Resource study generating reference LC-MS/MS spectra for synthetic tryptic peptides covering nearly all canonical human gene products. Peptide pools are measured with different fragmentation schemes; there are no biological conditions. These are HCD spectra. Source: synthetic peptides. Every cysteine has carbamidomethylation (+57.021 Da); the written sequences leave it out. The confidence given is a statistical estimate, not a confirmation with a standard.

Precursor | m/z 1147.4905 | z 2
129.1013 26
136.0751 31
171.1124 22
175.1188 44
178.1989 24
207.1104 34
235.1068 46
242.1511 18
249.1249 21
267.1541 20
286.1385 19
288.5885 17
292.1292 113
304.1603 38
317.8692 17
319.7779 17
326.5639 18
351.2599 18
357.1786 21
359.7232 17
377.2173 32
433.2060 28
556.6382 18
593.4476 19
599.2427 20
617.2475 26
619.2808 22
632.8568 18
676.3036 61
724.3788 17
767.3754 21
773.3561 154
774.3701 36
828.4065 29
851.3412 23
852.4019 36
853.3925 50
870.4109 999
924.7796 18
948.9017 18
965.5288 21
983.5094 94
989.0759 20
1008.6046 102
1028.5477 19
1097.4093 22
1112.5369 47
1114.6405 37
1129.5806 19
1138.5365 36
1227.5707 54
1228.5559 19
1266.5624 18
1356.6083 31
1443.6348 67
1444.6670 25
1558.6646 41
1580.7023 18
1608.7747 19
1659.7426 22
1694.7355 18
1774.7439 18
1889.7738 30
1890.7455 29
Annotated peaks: y7 870.4109, y6 773.3561, b3 292.1292, y12 1443.6348, y5 676.3036, y10 1227.5707, y7-NH3 853.3925, y9 1112.5369, b2 235.1068, y1 175.1188, y13 1558.6646, y2 304.1603, y7-H2O 852.4019, a2 207.1104, y11 1356.6083, immonium Y 136.0751, y16 1889.7738, y3 433.2060, b6-H2O 617.2475, b8 851.3412, internal-GL 171.1124, y4 619.2808, internal-AGLD 357.1786, internal-PGWEE 599.2427, internal-GLD 286.1385, y15 1774.7439, internal-AGL 242.1511
Likeliest peptide: YAGLDDTDSEDELPPGWEER, probability 99%
Monoisotopic mass: 2292.9659 Da; Precursor mass error: +0.3 ppm; Explained intensity: 69%; Cleavages seen: 16 of 19; Neutral mass: 2292.966 Da; Order not shown by the fragments: Y1-A2, D6-T7, E12-L13